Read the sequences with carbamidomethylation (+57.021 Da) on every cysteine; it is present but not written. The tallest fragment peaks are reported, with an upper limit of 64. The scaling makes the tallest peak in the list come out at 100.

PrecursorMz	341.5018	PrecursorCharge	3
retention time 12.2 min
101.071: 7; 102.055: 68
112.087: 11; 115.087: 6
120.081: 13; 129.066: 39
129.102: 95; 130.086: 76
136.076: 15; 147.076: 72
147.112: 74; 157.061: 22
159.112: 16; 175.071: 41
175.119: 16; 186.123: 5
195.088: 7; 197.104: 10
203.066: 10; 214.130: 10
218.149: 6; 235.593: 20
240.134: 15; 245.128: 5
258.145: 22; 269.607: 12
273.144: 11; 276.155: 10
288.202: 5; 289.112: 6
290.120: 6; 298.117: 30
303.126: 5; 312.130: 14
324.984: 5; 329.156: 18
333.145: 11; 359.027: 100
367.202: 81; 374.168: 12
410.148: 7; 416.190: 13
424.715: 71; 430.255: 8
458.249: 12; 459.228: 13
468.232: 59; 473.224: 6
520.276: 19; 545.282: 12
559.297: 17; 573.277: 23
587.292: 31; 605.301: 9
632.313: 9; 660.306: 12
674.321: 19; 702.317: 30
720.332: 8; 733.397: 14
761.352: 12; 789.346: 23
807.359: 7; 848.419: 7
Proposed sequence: SSDGRPFEK
How sure: 99%
Modified residues: none
Chemical formula: C43H67N13O16
Calculated monoisotopic mass: 1021.4829 Da
Precursor mass error: +0.7 ppm
Residues whose order the peaks leave open: G4-R5, P6-F7
Fragment assignments: 102.06 is immonium E, 112.09 is immonium R-NH3, 120.08 is immonium F, 129.10 is y(1)-H2O, 130.09 is y(1)-NH3, 147.08 is a(2), 147.11 is y(1), 157.06 is b(2)-H2O, 175.07 is b(2), 203.07 is int. SD, 214.13 is int. GR, 245.13 is int. PF, 258.15 is y(2)-H2O, 276.16 is y(2), 329.16 is int. DGR, 367.20 is y(6) 2+, 374.17 is int. PFE, 416.19 is int. SDGR, 424.72 is y(7) 2+, 458.25 is int. GRPF, 459.23 is y(8)-H2O 2+, 468.23 is y(8) 2+, 520.28 is y(4), 733.40 is y(6), 848.42 is y(7)

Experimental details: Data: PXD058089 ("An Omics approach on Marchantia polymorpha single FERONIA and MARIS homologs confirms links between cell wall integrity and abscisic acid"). The sample analysed here came from Marchantia polymorpha. The sample: run type: fraction series; material: thallus with rhizoids; pooled conditions: Tak-1, Tak-2, Mpfer-1, Mpmri-1; extract: strong cation exchange fractionation; fraction: SCX fraction 7. Proteins were subjected to digestion with trypsin. Fragmentation: HCD; instrument: Q Exactive Plus.